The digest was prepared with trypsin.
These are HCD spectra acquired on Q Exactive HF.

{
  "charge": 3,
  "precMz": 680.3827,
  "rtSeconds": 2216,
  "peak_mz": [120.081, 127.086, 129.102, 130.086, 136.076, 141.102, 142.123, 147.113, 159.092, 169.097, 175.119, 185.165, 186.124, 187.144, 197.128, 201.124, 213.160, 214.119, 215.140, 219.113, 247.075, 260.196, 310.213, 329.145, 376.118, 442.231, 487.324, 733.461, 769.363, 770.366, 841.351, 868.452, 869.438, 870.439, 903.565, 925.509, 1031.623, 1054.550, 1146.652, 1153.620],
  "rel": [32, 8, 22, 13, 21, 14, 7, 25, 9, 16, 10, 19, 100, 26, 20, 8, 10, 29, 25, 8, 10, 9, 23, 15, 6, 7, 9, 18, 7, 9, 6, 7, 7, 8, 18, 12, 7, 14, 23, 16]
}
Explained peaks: 129.102 [y1-18], 130.086 [y1-17], 147.113 [y1], 187.144 [y3^2+], 197.128 [b2-18], 215.140 [b2], 260.196 [y2], 310.213 [b3-18], 925.509 [y9], 1054.550 [y10], 1153.620 [y11]
Candidate: LTLVSATSIVEGGSHDVILK
Confidence in the match: fairly confident
Other possibilities: nothing close
Modifications: none; Calculated mass: 2038.1310 Da; Bonds covered: 7 of 19; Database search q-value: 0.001; Stretches of unproven order: L1-T2, L3-I9, G12-V17